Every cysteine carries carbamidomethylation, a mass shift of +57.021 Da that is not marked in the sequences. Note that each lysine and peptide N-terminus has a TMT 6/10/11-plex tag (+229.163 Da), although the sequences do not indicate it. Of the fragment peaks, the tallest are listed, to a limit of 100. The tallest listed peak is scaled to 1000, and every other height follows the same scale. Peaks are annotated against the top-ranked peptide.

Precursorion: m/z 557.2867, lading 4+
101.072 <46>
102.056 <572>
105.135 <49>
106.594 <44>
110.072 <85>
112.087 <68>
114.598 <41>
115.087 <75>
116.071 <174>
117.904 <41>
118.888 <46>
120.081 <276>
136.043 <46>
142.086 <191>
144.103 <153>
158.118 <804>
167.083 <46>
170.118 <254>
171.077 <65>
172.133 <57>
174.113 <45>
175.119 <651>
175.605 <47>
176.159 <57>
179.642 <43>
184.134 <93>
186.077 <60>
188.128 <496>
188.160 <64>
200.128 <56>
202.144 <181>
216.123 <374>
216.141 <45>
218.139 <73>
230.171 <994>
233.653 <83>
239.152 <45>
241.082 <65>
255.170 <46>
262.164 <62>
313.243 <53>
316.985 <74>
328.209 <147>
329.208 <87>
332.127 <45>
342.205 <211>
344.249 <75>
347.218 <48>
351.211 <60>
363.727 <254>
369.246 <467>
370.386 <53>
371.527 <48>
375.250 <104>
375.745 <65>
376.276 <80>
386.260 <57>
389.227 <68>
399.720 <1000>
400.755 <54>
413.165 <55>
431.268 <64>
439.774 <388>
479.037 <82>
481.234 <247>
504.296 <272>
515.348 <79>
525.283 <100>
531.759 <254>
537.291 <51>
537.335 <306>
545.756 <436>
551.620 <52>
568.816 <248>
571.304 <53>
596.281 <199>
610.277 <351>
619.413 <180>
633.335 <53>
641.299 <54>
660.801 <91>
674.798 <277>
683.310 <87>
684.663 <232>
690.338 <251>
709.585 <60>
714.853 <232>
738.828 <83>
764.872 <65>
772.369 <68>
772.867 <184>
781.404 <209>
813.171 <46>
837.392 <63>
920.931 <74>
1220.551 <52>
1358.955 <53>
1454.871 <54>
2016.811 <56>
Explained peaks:
175.119,y1+ +R
375.745,y4++ +AFK
439.774,y5++ +Q
504.296,y6++ +E
568.816,y7++ +E
633.335,y8++ +E
714.853,y9++ +M[Dioxidation]
772.369,y10++ +D
920.931,y13++ +PAE
342.205,b4++
399.720,b5++ +D
481.234,b6++ +M[Dioxidation]
545.756,b7++ +E
610.277,b8++ +E
674.798,b9++ +E
738.828,b10++ +Q
515.348,y2-NH3+
233.653,b2-NH3++
537.335,b3-NH3+
781.404,b5-NH3+
413.165,internal PAED
101.072,immonium Q
102.056,immonium E
112.087,immonium R-NH3
120.081,immonium F
230.171,intact tag
Proposed peptide: RPAEDM[Dioxidation]EEEQAFKR (highly likely, 90%)
Mods: dioxidation on M6
Monoisotopic mass: 2225.1152 Da
Precursor error: +1.1 ppm
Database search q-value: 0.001
Organism: Mus musculus
Residues whose order the peaks leave open: P2-E4, A11-K13

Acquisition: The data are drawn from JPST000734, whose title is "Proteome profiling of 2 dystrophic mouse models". Sample origin: Mus musculus. Experimental condition: strain: C57BL/6 background; material: tibialis anterior muscle; health: mixed: healthy and Duchenne muscular dystrophy models; time: 80 weeks of age; multiplexed genotypes: wild type, mdx, mdx52 (3 mice each); fraction: IEF fraction 64. Digestion: trypsin. MS2 spectra: HCD, acquired on Q Exactive.